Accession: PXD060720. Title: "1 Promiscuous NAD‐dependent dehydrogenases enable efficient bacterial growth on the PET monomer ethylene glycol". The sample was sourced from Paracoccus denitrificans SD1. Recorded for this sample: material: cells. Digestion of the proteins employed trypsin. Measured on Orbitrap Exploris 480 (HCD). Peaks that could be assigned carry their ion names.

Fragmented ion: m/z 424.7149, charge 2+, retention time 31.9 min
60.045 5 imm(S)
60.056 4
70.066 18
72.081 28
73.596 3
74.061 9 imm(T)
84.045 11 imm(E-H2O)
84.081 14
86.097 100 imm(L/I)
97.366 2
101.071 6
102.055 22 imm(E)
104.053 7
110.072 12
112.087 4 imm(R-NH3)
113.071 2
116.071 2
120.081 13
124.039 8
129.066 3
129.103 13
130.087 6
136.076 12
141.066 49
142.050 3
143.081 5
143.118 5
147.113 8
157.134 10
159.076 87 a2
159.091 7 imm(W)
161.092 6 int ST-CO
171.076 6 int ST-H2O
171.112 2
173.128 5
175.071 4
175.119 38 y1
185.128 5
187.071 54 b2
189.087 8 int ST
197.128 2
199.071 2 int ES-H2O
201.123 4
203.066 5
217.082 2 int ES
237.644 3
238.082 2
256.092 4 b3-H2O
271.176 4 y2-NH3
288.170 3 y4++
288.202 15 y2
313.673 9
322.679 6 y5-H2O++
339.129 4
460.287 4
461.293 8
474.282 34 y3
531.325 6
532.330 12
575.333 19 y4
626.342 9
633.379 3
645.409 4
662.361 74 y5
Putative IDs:
#1 GESTWLR, near certain, 99%
Modified residues: none
Molecular formula: C37H57N11O12
Theoretical neutral mass: 847.4188 Da
Mass error: -4.2 ppm
Intensity explained: 62%
Source protein: Nicotinate phosphoribosyltransferase (pncB, A1B0C0)
Measured neutral mass: 847.415 Da